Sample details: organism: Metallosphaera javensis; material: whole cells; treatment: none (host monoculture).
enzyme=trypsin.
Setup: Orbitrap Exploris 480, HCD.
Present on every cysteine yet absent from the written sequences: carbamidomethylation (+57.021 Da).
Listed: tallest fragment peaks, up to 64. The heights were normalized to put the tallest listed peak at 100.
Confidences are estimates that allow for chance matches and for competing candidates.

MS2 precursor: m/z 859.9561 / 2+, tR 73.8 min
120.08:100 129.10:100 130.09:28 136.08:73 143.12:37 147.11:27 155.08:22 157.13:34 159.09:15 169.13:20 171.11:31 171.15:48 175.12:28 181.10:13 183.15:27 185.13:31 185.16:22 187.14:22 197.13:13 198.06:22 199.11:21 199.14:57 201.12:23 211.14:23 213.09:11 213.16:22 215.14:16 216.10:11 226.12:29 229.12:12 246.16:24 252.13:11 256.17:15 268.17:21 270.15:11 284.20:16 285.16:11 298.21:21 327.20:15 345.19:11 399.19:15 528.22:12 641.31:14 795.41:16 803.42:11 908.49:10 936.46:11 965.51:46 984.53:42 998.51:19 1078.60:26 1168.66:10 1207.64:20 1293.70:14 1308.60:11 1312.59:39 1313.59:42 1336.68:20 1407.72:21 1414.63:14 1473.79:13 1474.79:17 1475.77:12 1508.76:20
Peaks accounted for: none made
ID: unidentified
Observed mass: 1717.898 Da